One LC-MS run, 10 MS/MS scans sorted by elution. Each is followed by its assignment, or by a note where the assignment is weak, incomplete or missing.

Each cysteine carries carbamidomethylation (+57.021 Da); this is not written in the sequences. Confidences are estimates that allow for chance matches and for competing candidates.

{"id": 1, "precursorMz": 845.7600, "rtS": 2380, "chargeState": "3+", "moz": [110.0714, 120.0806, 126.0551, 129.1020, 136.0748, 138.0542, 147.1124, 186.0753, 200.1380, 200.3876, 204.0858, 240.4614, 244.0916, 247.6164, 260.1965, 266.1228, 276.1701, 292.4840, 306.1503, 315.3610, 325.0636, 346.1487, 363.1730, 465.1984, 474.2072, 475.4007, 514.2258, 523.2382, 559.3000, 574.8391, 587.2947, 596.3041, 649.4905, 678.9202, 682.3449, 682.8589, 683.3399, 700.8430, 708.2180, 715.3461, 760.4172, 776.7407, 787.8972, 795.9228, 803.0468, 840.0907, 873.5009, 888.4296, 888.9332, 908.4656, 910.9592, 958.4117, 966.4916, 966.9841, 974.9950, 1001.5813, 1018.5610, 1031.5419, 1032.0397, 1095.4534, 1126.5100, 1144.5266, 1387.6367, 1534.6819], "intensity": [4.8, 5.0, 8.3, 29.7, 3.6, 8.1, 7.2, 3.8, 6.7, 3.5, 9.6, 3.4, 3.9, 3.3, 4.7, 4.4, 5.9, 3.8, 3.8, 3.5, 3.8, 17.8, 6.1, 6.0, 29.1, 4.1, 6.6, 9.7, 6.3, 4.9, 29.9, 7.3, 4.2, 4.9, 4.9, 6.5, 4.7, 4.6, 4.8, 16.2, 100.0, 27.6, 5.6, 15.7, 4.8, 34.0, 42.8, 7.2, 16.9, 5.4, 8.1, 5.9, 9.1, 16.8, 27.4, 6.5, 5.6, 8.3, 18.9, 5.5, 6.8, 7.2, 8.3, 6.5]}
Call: (pyro)-QPHQIQENSVQDFKIPSNTTLK (prob. 0.99)
Modified residues: cyclisation to pyroglutamate on the N-terminus
Monoisotopic mass: 2534.2765 Da
Identified fragments: 110.0714 (Imm-H); 120.0806 (Imm-F); 129.1020 (y1-H2O); 147.1124 (y1); 244.0916 (EN internal); 260.1965 (y2); 266.1228 (HQ internal); 276.1701 (FK internal); 346.1487 (b3); 363.1730 (PHQ internal); 474.2072 (b4); 514.2258 (b9-H2O(2+)); 523.2382 (b9(2+)); 559.3000 (y5-NH3); 574.8391 (y10(2+)); 587.2947 (b5); 715.3461 (b6); 760.4172 (y7); 840.0907 (precursor-NH3(3+)); 873.5009 (y8); 888.4296 (b15(2+)); 910.9592 (y16(2+)); 966.4916 (y17-NH3(2+)); 974.9950 (y17(2+)); 1001.5813 (y9); 1031.5419 (y18(2+)); 1032.0397 (y18(2+)+i); 1126.5100 (b10-H2O); 1144.5266 (b10); 1387.6367 (b12); 1534.6819 (b13)

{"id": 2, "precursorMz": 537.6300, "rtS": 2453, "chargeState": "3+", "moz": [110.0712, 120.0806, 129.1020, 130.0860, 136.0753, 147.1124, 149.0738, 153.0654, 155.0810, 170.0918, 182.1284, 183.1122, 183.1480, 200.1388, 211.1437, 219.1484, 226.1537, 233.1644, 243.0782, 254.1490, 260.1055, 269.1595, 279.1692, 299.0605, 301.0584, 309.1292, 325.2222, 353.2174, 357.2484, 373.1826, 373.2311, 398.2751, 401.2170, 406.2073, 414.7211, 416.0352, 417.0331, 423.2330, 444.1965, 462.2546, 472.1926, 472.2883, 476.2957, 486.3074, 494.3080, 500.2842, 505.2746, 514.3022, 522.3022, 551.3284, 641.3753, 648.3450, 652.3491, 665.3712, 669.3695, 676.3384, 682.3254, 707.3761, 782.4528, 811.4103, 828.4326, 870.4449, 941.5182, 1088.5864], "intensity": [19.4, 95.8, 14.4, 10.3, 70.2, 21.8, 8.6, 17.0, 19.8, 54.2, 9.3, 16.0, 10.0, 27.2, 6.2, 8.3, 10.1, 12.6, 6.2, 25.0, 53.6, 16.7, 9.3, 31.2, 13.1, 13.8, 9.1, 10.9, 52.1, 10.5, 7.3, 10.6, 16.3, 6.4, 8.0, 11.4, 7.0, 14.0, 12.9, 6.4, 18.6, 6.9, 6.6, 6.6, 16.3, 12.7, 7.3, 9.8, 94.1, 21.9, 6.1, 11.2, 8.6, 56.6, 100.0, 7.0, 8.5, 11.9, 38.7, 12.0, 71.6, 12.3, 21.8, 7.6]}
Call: (ac)-QVPGVFLYNGHPIK (prob. 0.99)
Modified residues: acetylation on the N-terminus
Monoisotopic mass: 1609.8617 Da
Identified fragments: 110.0712 (Imm-H); 120.0806 (Imm-F); 129.1020 (y1-H2O); 130.0860 (y1-NH3); 136.0753 (Imm-Y); 147.1124 (y1); 254.1490 (VPG internal); 309.1292 (NGH internal); 353.2174 (VPGV internal); 357.2484 (y3); 401.2170 (PGVF internal); 406.2073 (b4-H2O); 414.7211 (y7(2+)); 472.1926 (YNGH internal); 476.2957 (y4-H2O); 494.3080 (y4); 505.2746 (b5-H2O); 514.3022 (PGVFL internal); 551.3284 (y5); 648.3450 (y6-NH3); 652.3491 (b6-H2O); 665.3712 (y6); 676.3384 (b12(2+)); 811.4103 (y7-NH3); 828.4326 (y7); 941.5182 (y8); 1088.5864 (y9)

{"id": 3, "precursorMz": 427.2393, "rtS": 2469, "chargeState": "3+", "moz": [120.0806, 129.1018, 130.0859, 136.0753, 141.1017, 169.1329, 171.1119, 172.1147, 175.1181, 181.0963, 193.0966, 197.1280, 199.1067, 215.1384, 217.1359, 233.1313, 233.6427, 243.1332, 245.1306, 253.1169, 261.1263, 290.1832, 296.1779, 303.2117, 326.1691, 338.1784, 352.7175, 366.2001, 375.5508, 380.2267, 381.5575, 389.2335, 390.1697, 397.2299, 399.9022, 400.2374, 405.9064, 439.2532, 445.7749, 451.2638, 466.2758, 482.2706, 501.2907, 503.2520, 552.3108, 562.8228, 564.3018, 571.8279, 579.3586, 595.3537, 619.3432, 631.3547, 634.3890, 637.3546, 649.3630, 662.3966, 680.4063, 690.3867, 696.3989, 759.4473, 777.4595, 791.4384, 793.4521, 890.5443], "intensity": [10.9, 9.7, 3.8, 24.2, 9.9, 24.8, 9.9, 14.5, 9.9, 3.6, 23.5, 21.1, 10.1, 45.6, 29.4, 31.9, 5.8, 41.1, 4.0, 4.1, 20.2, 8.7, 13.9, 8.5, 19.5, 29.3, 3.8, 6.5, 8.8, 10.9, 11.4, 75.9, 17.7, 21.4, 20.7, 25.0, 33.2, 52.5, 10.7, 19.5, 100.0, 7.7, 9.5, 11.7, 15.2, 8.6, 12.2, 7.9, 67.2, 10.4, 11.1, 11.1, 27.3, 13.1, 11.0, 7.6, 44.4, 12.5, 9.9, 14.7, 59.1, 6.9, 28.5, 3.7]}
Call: M(ox)LELPTIYRK (prob. 0.99)
Modified residues: oxidation on M1
Monoisotopic mass: 1278.7006 Da
Identified fragments: 129.1018 (y1-H2O); 130.0859 (y1-NH3); 136.0753 (Imm-Y); 171.1119 (PT-CO internal); 181.0963 (PT-H2O internal); 197.1280 (b2-CH4SO); 199.1067 (PT internal); 215.1384 (TI internal); 233.1313 (a2); 233.6427 (y3(2+)); 243.1332 (LE internal); 261.1263 (b2); 290.1832 (y4(2+)); 303.2117 (y2); 326.1691 (b3-CH4SO); 380.2267 (y6-H2O(2+)); 389.2335 (y6(2+)); 390.1697 (b3); 405.9064 (precursor-CH4SO(3+)); 439.2532 (b4-CH4SO); 445.7749 (y7(2+)); 466.2758 (y3); 501.2907 (y8-H2O(2+)); 503.2520 (b4); 579.3586 (y4); 631.3547 (PTIYR internal); 637.3546 (b6-CH4SO); 662.3966 (y5-H2O); 680.4063 (y5); 759.4473 (y6-H2O); 777.4595 (y6); 890.5443 (y7)

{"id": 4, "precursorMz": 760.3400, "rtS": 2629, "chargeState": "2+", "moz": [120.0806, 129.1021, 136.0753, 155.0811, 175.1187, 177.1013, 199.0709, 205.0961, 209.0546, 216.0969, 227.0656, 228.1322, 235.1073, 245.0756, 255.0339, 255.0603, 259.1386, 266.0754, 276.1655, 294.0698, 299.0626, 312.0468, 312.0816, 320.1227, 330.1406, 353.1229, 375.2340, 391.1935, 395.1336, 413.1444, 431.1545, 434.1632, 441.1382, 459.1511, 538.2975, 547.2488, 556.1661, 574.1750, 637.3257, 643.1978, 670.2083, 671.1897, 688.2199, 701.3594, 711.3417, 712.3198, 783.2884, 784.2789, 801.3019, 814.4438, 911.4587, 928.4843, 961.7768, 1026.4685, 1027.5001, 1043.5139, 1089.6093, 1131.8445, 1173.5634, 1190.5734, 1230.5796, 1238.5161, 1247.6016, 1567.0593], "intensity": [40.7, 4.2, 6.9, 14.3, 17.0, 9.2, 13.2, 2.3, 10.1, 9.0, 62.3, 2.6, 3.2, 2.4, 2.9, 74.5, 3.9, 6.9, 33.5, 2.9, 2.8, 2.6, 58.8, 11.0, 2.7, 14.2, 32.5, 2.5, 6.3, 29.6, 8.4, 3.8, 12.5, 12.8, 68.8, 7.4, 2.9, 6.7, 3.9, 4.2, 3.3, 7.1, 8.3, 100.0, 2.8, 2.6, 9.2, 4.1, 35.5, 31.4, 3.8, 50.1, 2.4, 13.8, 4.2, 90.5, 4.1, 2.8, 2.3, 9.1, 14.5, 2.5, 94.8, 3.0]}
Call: (ac)-DDGFDNLYYVTR (prob. 0.99)
Modified residues: acetylation on the N-terminus
Monoisotopic mass: 1518.6627 Da
Identified fragments: 120.0806 (Imm-F); 136.0753 (Imm-Y); 175.1187 (y1); 177.1013 (GF-CO internal); 205.0961 (GF internal); 228.1322 (NL internal); 245.0756 (a2); 255.0603 (b2-H2O); 259.1386 (y2-NH3); 276.1655 (y2); 312.0816 (b3-H2O); 320.1227 (DGF internal); 375.2340 (y3); 391.1935 (NLY internal); 434.1632 (GFDN internal); 459.1511 (b4-H2O); 538.2975 (y4); 574.1750 (b5-H2O); 688.2199 (b6-H2O); 701.3594 (y5); 801.3019 (b7-H2O); 814.4438 (y6); 911.4587 (y7-NH3); 928.4843 (y7); 1043.5139 (y8); 1173.5634 (y9-NH3); 1190.5734 (y9); 1230.5796 (y10-NH3); 1247.6016 (y10)

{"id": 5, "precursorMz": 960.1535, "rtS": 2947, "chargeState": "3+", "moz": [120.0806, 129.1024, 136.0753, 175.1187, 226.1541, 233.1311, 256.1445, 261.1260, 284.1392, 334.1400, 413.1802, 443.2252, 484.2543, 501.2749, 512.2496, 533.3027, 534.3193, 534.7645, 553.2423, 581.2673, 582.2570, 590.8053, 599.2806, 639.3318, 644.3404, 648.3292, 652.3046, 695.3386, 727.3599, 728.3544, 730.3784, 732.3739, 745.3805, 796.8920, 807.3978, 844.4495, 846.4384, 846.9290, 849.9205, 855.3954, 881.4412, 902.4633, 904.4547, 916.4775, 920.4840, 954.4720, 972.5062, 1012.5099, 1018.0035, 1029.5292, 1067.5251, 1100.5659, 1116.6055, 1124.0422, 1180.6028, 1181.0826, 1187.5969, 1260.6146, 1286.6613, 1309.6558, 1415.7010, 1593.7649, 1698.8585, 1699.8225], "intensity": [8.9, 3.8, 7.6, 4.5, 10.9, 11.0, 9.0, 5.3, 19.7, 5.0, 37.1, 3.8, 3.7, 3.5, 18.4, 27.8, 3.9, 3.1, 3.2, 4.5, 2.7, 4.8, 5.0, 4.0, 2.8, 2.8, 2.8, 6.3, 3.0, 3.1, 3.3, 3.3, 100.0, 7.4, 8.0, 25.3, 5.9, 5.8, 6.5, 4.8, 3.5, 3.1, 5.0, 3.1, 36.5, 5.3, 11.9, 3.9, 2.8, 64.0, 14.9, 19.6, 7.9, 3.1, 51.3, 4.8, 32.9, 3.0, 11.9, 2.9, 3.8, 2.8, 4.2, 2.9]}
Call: M(ox)LPKPGTYYLPWEVSAGQVPDGSTLR (prob. 0.99)
Modified residues: oxidation on M1
Monoisotopic mass: 2877.4371 Da
Identified fragments: 136.0753 (Imm-Y); 175.1187 (y1); 226.1541 (PK internal); 233.1311 (a2); 256.1445 (PW-CO internal); 261.1260 (b2); 284.1392 (PW internal); 413.1802 (PWE internal); 512.2496 (PWEV internal); 533.3027 (y5); 582.2570 (PGTYY internal); 590.8053 (b10(2+)); 599.2806 (PWEVS internal); 639.3318 (b11(2+)); 644.3404 (PKPGTY internal); 648.3292 (y6); 695.3386 (PGTYYL internal); 728.3544 (y7-NH3); 732.3739 (b12(2+)); 745.3805 (y7); 796.8920 (b13(2+)); 844.4495 (y8); 849.9205 (y16(2+)); 904.4547 (b8); 954.4720 (precursor-NH3(3+)); 972.5062 (y9); 1012.5099 (y10-NH3); 1018.0035 (b18(2+)); 1029.5292 (y10); 1067.5251 (b9); 1100.5659 (y11); 1116.6055 (b10-CH4SO); 1180.6028 (b10); 1187.5969 (y12); 1286.6613 (y13); 1309.6558 (y24(2+)); 1415.7010 (y14)

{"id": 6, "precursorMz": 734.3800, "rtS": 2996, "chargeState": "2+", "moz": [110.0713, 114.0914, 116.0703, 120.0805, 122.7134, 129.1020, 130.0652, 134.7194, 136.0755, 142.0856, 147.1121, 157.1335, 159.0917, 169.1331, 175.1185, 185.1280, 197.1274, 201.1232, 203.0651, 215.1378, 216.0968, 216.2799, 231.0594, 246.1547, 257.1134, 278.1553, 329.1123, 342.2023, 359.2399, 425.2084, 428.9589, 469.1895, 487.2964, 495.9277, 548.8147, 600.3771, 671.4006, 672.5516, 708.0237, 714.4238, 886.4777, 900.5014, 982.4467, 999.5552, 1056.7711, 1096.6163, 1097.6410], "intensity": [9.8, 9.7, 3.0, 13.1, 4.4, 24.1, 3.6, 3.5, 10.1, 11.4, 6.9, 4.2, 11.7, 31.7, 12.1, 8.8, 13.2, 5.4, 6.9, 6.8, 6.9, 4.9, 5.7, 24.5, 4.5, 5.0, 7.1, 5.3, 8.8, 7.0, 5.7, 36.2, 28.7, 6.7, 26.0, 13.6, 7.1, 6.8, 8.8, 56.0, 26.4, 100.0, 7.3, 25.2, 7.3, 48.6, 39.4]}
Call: (ac)-VDDPVWNIQIAR (prob. 0.99)
Modified residues: acetylation on the N-terminus
Monoisotopic mass: 1466.7518 Da
Identified fragments: 114.0914 (a1); 142.0856 (b1); 157.1335 (IA-CO internal); 159.0917 (Imm-W); 169.1331 (PV-CO internal); 175.1185 (y1); 185.1280 (IA internal); 197.1274 (PV internal); 203.0651 (DD-CO internal); 231.0594 (DD internal); 246.1547 (y2); 257.1134 (b2); 359.2399 (y3); 469.1895 (b4); 487.2964 (y4); 548.8147 (y9(2+)); 600.3771 (y5); 714.4238 (y6); 900.5014 (y7); 1096.6163 (y9)

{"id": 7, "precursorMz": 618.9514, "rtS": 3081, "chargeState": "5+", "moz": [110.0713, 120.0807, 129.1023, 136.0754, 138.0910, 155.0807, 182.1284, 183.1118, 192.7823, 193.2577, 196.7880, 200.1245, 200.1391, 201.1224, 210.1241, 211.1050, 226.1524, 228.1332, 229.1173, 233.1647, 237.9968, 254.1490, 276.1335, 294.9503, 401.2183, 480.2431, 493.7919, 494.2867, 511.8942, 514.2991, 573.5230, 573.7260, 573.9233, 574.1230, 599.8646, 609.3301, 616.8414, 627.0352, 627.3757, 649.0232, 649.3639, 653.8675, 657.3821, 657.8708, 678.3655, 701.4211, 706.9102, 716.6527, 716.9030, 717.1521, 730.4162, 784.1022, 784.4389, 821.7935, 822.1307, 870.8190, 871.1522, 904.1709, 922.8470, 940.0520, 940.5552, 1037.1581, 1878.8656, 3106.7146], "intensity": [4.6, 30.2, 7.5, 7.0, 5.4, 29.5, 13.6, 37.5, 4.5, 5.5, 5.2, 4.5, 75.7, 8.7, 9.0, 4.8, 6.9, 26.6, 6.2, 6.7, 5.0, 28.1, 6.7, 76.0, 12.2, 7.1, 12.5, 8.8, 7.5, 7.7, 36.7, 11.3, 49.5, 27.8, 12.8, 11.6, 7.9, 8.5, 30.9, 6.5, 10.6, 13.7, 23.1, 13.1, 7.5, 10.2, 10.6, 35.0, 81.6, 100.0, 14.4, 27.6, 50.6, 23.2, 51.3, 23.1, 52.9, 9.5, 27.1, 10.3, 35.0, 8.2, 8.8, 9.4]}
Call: QVPGVFLYNGHPIKQVDVLGTVIGVRER (prob. 0.90)
Modified residues: none
Monoisotopic mass: 3089.7138 Da
Identified fragments: 110.0713 (Imm-H); 120.0807 (Imm-F); 136.0754 (Imm-Y); 200.1391 (a2); 210.1241 (b2-H2O); 211.1050 (b2-NH3); 228.1332 (b2); 254.1490 (VPG internal); 401.2183 (PGVF internal); 493.7919 (y9(2+)); 514.2991 (y14(3+)); 573.5230 (y26(5+)); 573.7260 (y26(5+)+i); 599.8646 (y11(2+)); 627.0352 (y17(3+)); 657.3821 (y12(2+)); 706.9102 (y13(2+)); 784.1022 (y21(3+)); 784.4389 (y21(3+)+i); 821.7935 (y22(3+)); 822.1307 (y22(3+)+i); 870.8190 (y23(3+)); 871.1522 (y23(3+)+i); 922.8470 (y25(3+)); 940.0520 (y17(2+))

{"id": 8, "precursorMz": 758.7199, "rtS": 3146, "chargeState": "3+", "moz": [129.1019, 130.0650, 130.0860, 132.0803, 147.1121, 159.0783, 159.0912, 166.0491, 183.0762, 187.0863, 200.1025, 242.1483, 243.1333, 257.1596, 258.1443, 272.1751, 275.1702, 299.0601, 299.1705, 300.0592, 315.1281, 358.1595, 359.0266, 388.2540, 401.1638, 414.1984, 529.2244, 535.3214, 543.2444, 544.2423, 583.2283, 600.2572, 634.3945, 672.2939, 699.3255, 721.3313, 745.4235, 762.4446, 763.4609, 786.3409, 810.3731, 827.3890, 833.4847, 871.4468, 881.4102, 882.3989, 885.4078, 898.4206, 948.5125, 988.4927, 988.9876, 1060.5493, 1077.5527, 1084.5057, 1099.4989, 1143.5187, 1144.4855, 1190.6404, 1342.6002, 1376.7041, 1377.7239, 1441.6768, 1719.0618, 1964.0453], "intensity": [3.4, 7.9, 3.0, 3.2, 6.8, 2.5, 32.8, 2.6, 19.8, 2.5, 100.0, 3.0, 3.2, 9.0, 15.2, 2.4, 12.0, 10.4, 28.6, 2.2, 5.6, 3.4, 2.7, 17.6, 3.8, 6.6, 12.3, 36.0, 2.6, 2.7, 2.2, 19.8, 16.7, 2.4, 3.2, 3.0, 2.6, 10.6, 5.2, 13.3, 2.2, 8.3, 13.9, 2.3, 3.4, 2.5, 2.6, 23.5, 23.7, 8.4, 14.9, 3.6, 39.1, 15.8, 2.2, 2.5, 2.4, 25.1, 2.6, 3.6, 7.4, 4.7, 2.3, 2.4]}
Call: AQVPSSEQAWLEDAQVFIQK (prob. 0.99)
Modified residues: none
Monoisotopic mass: 2273.1328 Da
Identified fragments: 129.1019 (y1-H2O); 130.0860 (y1-NH3); 147.1121 (y1); 159.0912 (Imm-W); 183.0762 (b2-NH3); 200.1025 (b2); 242.1483 (IQ internal); 243.1333 (LE internal); 257.1596 (y2-H2O); 258.1443 (y2-NH3); 275.1702 (y2); 299.1705 (b3); 315.1281 (DAQ internal); 358.1595 (LED internal); 388.2540 (y3); 401.1638 (PSSE internal); 414.1984 (DAQV internal); 529.2244 (PSSEQ internal); 535.3214 (y4); 544.2423 (WLED internal); 600.2572 (PSSEQA internal); 634.3945 (y5); 699.3255 (b7); 745.4235 (y6-NH3); 762.4446 (y6); 810.3731 (b8-NH3); 827.3890 (b8); 833.4847 (y7); 881.4102 (b9-NH3); 898.4206 (b9); 948.5125 (y8); 988.4927 (y17(2+)); 988.9876 (y17(2+)+i); 1077.5527 (y9); 1084.5057 (b10); 1190.6404 (y10); 1376.7041 (y11); 1441.6768 (b13)

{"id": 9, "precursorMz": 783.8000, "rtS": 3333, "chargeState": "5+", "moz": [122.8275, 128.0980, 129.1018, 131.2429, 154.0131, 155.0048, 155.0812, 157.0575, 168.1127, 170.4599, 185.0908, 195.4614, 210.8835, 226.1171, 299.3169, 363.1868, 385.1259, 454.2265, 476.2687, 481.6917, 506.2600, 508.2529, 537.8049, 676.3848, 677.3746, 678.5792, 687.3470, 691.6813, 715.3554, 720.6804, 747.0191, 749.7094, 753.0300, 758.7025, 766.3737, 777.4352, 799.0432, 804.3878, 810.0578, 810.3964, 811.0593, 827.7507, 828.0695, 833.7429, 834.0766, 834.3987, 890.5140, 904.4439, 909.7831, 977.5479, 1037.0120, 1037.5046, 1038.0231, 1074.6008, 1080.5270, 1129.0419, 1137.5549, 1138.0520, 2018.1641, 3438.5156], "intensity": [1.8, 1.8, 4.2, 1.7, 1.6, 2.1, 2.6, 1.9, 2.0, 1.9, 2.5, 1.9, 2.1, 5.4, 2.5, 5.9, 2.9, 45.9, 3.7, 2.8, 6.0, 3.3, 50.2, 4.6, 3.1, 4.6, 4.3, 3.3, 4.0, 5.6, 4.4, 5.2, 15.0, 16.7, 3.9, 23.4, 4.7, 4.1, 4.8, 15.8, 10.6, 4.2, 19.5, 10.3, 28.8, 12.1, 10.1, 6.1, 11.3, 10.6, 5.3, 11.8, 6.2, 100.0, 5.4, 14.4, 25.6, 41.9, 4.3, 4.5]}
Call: KVYDQPFHSSALEKEEALSN(deam)PGALDLPSLTSLLSEK (prob. 0.50) / KVYDQPFHSSALEKEEALSNPGALDLPSLTSLLSEK at M+1 (prob. 0.40)
Identified fragments for the leading candidate: 129.1018 (y1-H2O); 155.0812 (PG internal); 185.0908 (PS internal); 226.1171 (QP internal); 363.1868 (y3); 454.2265 (PGALD internal); 476.2687 (y4); 506.2600 (b4); 508.2529 (b8(2+)); 537.8049 (y10(2+)); 676.3848 (y6); 687.3470 (b12(2+)); 691.6813 (b18(3+)); 720.6804 (b19(3+)); 777.4352 (y7); 810.3964 (b22(3+)); 834.0766 (b23(3+)); 890.5140 (y8); 977.5479 (y9); 1037.0120 (b18(2+)); 1037.5046 (b18(2+)+i); 1074.6008 (y10); 1080.5270 (b19(2+)); 1129.0419 (b20-H2O(2+)); 1138.0520 (b20(2+))

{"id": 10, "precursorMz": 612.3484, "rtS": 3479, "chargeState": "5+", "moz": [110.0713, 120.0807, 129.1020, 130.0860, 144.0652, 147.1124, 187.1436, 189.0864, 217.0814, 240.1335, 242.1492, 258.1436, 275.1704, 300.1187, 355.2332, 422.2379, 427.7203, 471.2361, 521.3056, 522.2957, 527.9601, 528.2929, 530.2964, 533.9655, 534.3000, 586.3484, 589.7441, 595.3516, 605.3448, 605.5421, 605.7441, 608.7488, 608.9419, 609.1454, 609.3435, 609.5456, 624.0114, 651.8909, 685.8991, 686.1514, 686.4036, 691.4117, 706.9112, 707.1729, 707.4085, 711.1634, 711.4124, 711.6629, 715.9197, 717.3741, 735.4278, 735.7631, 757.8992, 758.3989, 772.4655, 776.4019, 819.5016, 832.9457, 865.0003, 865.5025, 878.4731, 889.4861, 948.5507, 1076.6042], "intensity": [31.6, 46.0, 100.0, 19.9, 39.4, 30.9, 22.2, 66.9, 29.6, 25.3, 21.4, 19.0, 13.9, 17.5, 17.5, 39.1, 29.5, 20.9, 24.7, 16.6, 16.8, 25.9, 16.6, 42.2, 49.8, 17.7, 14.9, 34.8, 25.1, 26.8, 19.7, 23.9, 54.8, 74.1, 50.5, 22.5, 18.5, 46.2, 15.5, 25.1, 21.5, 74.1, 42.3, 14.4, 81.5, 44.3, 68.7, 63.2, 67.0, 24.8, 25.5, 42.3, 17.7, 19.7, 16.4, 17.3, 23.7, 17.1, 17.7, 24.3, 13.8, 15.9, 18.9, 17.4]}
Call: DTTSKAIHSIFKNAIQLLQEKGLVFQK (prob. 0.99)
Modified residues: none
Monoisotopic mass: 3056.7023 Da
Identified fragments: 110.0713 (Imm-H); 120.0807 (Imm-F); 129.1020 (y1-H2O); 130.0860 (y1-NH3); 147.1124 (y1); 189.0864 (a2); 217.0814 (b2); 242.1492 (IQ internal); 258.1436 (y2-NH3); 275.1704 (y2); 300.1187 (b3-H2O); 355.2332 (IQL internal); 422.2379 (y3); 427.7203 (b8(2+)); 471.2361 (b9(2+)); 521.3056 (y4); 530.2964 (y9-NH3(2+)); 586.3484 (y10-H2O(2+)); 595.3516 (y10(2+)); 608.7488 (precursor-H2O(5+)); 608.9419 (precursor-NH3(5+)); 609.1454 (precursor-NH3(5+)+i); 609.3435 (precursor-NH3(5+)+2i); 609.5456 (precursor-NH3(5+)+3i); 651.8909 (y11(2+)); 691.4117 (y6); 706.9112 (y12-H2O(2+)); 707.4085 (y12-NH3(2+)); 715.9197 (y12(2+)); 717.3741 (b7); 735.4278 (y19(3+)); 735.7631 (y19(3+)+i); 757.8992 (b14(2+)); 758.3989 (b14(2+)+i); 772.4655 (y13(2+)); 819.5016 (y7); 865.0003 (y15(2+)); 865.5025 (y15(2+)+i); 878.4731 (b16(2+)); 948.5507 (y8); 1076.6042 (y9)

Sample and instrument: Sample source (organism): Homo sapiens. Enzyme used for proteolysis: trypsin. The spectra were recorded with HCD fragmentation.